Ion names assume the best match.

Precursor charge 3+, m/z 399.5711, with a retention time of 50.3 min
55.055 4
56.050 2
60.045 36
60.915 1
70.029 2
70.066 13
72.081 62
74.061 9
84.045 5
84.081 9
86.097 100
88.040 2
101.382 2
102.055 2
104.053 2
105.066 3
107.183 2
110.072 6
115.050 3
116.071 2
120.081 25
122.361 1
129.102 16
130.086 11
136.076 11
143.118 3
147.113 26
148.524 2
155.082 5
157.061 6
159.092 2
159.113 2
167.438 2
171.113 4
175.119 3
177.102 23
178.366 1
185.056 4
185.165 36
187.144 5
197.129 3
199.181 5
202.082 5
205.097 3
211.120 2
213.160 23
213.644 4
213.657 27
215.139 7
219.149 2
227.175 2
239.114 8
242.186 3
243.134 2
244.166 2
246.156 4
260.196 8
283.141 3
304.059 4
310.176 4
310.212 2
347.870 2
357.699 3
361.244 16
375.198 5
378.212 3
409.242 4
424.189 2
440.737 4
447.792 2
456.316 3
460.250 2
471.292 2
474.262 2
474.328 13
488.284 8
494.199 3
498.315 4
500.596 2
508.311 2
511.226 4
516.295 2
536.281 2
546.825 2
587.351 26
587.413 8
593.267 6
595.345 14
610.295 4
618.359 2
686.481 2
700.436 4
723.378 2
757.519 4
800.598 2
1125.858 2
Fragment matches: 147.113 [y1], 74.061 [y1^2], 260.196 [y2], 361.244 [y3], 474.328 [y4], 587.413 [y5], 686.481 [y6], 757.519 [y7], 447.792 [y8^2], 498.315 [y9^2], 202.082 [b2], 511.226 [b5], 610.295 [b6], 723.378 [b7], 129.102 [y1-H2O], 130.086 [y1-NH3], 242.186 [y2-H2O], 456.316 [y4-H2O], 546.825 [y10-NH3^2], 185.056 [b2-NH3], 494.199 [b5-NH3], 593.267 [b6-NH3], 460.250 [b9-H2O^2], 60.045 [a1], 143.118 [AV-CO internal], 171.113 [AV internal], 185.165 [VL-CO internal], 187.144 [LT-CO internal], 197.129 [LT-H2O internal], 199.181 [LL-CO internal], 211.120 [TH-CO internal], 213.160 [VL internal], 215.139 [LT internal], 227.175 [LL internal], 239.114 [TH internal], 72.081 [imm(V)], 84.081 [imm(K-NH3)], 86.097 [imm(L/I)], 110.072 [imm(H)]
Call: SNTHAVLLTLK 0.99
Formula: C53H93N15O16
Calculated mass: 1195.6925 Da
Backbone bonds with an ion: 9 of 10
Source protein: Proteasome subunit alpha type (CNAG_04071, J9VJH4)
Taxon: Cryptococcus neoformans
Precursor neutral mass: 1195.691 Da
Residues the ladder does not order: S1-N2

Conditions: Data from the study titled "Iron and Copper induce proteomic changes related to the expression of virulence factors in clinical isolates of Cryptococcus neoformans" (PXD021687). The material is from Cryptococcus neoformans VNI. Peptides were generated by digestion with trypsin. Data were collected on Q Exactive HF.